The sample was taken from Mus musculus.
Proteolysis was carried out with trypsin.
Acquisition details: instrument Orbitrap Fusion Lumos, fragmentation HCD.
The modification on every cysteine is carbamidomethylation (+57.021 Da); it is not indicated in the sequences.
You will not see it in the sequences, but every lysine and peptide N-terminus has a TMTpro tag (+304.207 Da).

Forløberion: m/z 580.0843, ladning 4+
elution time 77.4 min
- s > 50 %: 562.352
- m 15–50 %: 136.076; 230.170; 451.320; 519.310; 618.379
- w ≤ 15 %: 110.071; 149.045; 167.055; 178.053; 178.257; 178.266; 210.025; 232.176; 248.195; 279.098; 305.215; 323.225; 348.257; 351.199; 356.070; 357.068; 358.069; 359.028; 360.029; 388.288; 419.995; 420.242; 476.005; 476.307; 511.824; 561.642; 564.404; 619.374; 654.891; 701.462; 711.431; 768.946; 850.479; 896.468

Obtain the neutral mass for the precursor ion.
The expression (m/z − 1.00728) × 4 evaluates to 2316.308 Da.

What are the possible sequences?
DVVYDIASQAHLHLK
Match confidence: 0.99

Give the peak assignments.
451.320 [y1 +K], 564.404 [y2 +L], 701.462 [y3 +H], 476.307 [y5^2+ +HL], 511.824 [y6^2+ +A], 619.374 [y8^2+ +SQ], 654.891 [y9^2+ +A], 711.431 [y10^2+ +I], 768.946 [y11^2+ +D], 850.479 [y12^2+ +Y], 420.242 [b1 +D], 519.310 [b2 +V], 618.379 [b3 +V], 896.468 [b5 +YD], 279.098 [YD internal], 110.071 [immonium H], 136.076 [immonium Y], 305.215 [intact tag]

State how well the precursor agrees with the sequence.
The error is -0.3 ppm relative to the theoretical m/z of 580.0845.